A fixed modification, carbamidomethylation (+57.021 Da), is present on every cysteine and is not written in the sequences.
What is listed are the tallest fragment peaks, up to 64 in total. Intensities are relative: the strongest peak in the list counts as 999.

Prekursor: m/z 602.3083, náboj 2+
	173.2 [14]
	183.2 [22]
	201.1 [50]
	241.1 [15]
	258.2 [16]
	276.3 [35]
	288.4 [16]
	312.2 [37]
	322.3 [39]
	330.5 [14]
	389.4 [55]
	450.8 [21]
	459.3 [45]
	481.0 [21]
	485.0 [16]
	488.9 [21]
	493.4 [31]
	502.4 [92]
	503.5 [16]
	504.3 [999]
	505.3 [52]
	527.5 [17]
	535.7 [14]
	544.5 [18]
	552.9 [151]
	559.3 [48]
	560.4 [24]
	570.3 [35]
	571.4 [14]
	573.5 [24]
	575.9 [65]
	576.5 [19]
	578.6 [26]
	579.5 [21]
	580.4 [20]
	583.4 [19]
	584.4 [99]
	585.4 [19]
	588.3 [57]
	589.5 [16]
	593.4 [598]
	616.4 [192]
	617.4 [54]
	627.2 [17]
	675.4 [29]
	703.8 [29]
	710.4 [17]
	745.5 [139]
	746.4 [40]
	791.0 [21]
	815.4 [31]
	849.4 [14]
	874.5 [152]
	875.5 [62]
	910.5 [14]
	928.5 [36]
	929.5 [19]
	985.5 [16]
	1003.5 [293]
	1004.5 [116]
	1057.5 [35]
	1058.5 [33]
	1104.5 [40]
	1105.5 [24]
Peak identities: {"276.3": "y2", "389.4": "y3", "502.4": "y4", "559.3": "y5", "616.4": "y6", "745.5": "y7", "874.5": "y8", "1003.5": "y9", "1104.5": "y10", "552.9": "y10 2+", "201.1": "b2", "459.3": "b4", "588.3": "b5", "815.4": "b8", "928.5": "b9", "1057.5": "b10", "183.2": "b2-H2O", "312.2": "b3-H2O", "570.3": "b5-H2O", "910.5": "b9-H2O", "593.4": "prec-H2O 2+", "503.5": "y4 isotope", "560.4": "y5 isotope", "571.4": "b5-H2O isotope", "589.5": "b5 isotope", "617.4": "y6 isotope", "746.4": "y7 isotope", "875.5": "y8 isotope", "929.5": "b9 isotope", "1004.5": "y9 isotope", "1105.5": "y10 isotope"}
Top hit: VTEEEGGLLEK, 99%
Elemental formula: C51H86N12O21
Bonds covered: 10 of 10
Protein match: non-specific serine/threonine protein kinase (A0A8W8I6P8)
Organism: Magallana gigas
Residues whose order the peaks leave open: none

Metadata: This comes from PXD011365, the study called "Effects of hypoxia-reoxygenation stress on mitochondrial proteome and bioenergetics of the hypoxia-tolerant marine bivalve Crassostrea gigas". Taxonomy: Magallana gigas. Conditions of this sample: material: gill mitochondria; extract: phosphoprotein-enriched mitochondrial proteins. The enzyme used for digestion was trypsin. Fragments were measured at unit resolution, so match them within 0.5 m/z.